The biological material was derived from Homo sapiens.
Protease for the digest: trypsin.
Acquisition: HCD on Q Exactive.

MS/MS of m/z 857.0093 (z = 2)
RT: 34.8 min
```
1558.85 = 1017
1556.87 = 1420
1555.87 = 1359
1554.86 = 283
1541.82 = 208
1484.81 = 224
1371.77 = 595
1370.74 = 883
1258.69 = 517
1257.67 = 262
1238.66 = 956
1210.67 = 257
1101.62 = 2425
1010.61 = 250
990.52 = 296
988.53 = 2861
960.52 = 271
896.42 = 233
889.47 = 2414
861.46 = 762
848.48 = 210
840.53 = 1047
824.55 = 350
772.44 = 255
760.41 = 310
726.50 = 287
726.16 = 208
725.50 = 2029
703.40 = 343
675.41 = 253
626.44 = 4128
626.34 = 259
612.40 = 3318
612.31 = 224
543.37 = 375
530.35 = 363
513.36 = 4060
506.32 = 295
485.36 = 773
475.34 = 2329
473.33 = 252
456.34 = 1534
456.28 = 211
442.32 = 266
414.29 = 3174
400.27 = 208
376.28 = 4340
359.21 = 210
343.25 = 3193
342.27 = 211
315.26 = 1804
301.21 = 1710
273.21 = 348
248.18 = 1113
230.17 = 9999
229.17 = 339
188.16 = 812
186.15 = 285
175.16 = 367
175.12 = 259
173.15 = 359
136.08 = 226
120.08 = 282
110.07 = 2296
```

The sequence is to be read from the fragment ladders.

The precursor, m/z 857.0093 with charge state 2+, has neutral mass 1712.004 Da.

We read the y series from the C-terminus, starting from water plus a proton (19.018):
y1 376.28: +357.26 = K(+229.16)
y2 475.34: +99.06 = V
y3 612.40: +137.06 = H
y5 824.55: +212.15 = possibly L/I + V
y(n) 1010.61: +186.06 = possibly W, or A + D, or E + G
y(n) 1257.67: +247.06 = possibly C(+57.02) + S
y(n) 1370.74: +113.07 = L/I
The whole peptide (MH+) lies 342.27 above the last y ion, matching L/I with the terminal +229.16

b series (read from the N-terminus; start 1.007, a proton):
b1 343.25: +342.24 = L/I with the terminal +229.16
b2 456.34: +113.09 = L/I
b3 543.37: +87.03 = S
b4 703.40: +160.03 = C(+57.02)
b5 760.41: +57.01 = G
b6 889.47: +129.06 = E
b7 988.53: +99.06 = V
b8 1101.62: +113.09 = L/I
End of the b ladder to MH+ - H2O: 593.38 = a stretch of undetermined residues

The match is the peptide [+229.1629]-ILSC[+57.0215]GEVIHVK[+229.1629]. Its calculated mass is 1712.006 Da. The mass differences alone cannot distinguish L from I.

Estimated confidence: 99%
Labelled peaks: y(1) 376.28, y(2) 475.34, y(3) 612.40, y(5) 824.55, y(7) 1010.61, y(9) 1257.67, y(10) 1370.74, b(1) 343.25, b(2) 456.34, b(3) 543.37, b(4) 703.40, b(5) 760.41, b(6) 889.47, b(7) 988.53, b(8) 1101.62, b(9) 1238.66, a(1) 315.26, a(4) 675.41, H immonium 110.07, tag ion 230.17